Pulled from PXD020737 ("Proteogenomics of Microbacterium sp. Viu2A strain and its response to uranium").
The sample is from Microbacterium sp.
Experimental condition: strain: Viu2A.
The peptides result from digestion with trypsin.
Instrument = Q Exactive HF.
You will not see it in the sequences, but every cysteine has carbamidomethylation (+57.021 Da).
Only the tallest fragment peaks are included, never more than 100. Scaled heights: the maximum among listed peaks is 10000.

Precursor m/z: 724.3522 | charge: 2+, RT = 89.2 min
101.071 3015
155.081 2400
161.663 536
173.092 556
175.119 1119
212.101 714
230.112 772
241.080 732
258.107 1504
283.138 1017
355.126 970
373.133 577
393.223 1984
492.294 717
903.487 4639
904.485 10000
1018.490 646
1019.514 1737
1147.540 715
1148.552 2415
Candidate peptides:
1. ATQEDPWQVFAR, probability 99%
Precursor error: +0.5 ppm | Bond coverage: 7 of 11 | Residues whose order the peaks leave open: A1-T2, P6-Q8, F10-A11
Ion assignments: imm. Q = 101.071, b2-H2O = 155.081, b2 = 173.092, y1 = 175.119, b3-H2O = 283.138, internal QED-H2O = 355.126, internal QED = 373.133, y3 = 393.223, y4 = 492.294, y7 = 903.487, y8 = 1018.490, y9 = 1147.540